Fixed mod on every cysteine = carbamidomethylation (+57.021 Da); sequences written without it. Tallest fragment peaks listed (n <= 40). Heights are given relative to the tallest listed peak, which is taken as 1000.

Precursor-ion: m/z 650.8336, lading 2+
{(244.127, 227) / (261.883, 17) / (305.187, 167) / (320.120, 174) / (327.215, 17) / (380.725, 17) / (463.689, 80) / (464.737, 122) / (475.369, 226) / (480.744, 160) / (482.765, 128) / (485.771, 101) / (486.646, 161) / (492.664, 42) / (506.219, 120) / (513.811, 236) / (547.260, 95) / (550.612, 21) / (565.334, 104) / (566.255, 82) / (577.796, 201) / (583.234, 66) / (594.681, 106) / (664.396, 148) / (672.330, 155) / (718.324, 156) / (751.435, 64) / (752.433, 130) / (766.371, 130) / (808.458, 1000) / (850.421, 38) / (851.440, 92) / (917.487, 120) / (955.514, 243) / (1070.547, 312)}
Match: VMDFGSVFLASK
Probability correct: 99%
Mods: none; Chemical formula: C60H93N13O17S; Explained intensity: 46%
Peak annotations: internal-GSV = 244.127; y3 = 305.187; y5 = 565.334; y6 = 664.396; b7-H2O = 718.324; y7 = 751.435; y8 = 808.458; y9 = 955.514; y10 = 1070.547

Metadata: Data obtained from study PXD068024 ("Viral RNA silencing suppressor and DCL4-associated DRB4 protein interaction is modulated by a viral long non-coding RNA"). Sample source (organism): Nicotiana benthamiana. Recorded for this sample: material: leaf; treatment: TurboID-EYFP-p14 (bait); extract: streptavidin enrichment of biotinylated proteins; dose: 200 µM biotin; time: 40 h post-infiltration plus 6 h biotin; method: timsTOF Pro 2, DDA. Digestion of the proteins employed trypsin.